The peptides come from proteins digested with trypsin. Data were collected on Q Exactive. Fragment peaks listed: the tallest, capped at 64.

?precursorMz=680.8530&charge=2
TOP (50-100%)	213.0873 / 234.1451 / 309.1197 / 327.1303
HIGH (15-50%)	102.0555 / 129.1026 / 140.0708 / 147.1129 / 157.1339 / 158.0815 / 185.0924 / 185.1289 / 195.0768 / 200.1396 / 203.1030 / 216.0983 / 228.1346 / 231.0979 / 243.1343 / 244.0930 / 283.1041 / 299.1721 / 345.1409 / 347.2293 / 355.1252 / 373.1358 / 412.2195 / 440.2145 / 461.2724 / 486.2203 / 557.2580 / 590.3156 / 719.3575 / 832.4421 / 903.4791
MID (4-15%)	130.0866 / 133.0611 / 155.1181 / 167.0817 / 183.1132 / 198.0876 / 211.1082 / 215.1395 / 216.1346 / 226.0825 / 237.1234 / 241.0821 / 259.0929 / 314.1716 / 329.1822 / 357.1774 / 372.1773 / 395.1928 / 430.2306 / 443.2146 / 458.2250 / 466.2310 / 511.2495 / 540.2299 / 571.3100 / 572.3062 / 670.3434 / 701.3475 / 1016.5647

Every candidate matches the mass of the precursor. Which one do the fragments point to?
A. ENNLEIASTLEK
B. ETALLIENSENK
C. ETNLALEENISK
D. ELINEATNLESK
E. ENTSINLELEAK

The answer is C.

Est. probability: 0.99
What each peak is: 147.1129 is y1, 234.1451 is y2, 347.2293 is y3, 461.2724 is y4, 590.3156 is y5, 719.3575 is y6, 832.4421 is y7, 903.4791 is y8, 1016.5647 is y9, 231.0979 is b2, 345.1409 is b3, 458.2250 is b4, 129.1026 is y1-18, 130.0866 is y1-17, 216.1346 is y2-18, 572.3062 is y5-18, 701.3475 is y6-18, 213.0873 is b2-18, 327.1303 is b3-18, 440.2145 is b4-18, 511.2495 is b5-18, 102.0555 is a1, 203.1030 is a2, 430.2306 is a4, 157.1339 is int. LA-28, 185.1289 is int. LA, 198.0876 is int. TN-18, 200.1396 is int. NL-28, 215.1395 is int. LE-28, 216.0983 is int. TN, 226.0825 is int. EN-18, 228.1346 is int. NL, 241.0821 is int. EE-18, 243.1343 is int. LE, 244.0930 is int. EN, 259.0929 is int. EE, 299.1721 is int. NLA, 314.1716 is int. ALE, 329.1822 is int. TNL, 355.1252 is int. EEN-18, 357.1774 is int. ENI, 372.1773 is int. LEE, 373.1358 is int. EEN, 443.2146 is int. ALEE, 486.2203 is int. LEEN